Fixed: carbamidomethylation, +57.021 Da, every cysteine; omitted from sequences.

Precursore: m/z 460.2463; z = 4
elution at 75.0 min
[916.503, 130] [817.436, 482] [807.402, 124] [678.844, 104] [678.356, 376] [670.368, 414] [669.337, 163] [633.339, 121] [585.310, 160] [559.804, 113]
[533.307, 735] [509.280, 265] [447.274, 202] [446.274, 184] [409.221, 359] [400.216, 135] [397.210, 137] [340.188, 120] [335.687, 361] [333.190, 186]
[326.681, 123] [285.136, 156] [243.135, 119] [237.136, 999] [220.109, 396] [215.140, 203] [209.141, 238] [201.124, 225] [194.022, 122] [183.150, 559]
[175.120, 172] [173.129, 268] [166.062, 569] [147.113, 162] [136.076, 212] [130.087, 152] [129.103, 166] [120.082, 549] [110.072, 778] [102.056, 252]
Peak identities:
m/z 237.136: b2
m/z 110.072: immonium H
m/z 533.307: y5
m/z 120.082: immonium F
m/z 817.436: y7
m/z 670.368: y6
m/z 335.687: y6++
m/z 409.221: y7++
m/z 173.129: TV-CO internal
m/z 509.280: y9++
m/z 102.056: immonium E
m/z 209.141: a2
m/z 201.124: TV internal
m/z 215.140: IE-CO internal
m/z 447.274: b4
m/z 333.190: y3
m/z 446.274: y4
m/z 175.120: y1
m/z 285.136: FH internal
m/z 397.210: PIEG internal
m/z 400.216: y7-H2O++
m/z 916.503: y8
m/z 326.681: y6-H2O++
m/z 633.339: b6
m/z 340.188: PIE internal
m/z 243.135: IE internal
m/z 559.804: y10++
Top hit: VHPIEGSTTVFHSLASR
Match confidence: 99%
Error: +4.3 ppm
Protein: Fatty acid synthase (FASN, P49327)
Protein positions: 2247-2263
Measured neutral mass: 1836.956 Da
Residues the ladder does not order: V1-H2, P3-I4, E5-G6, A15-S16

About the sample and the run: The biological material was derived from Homo sapiens. The sample: material: saliva; clinical group: healthy; fraction: 6. Ion dissociation was performed by HCD.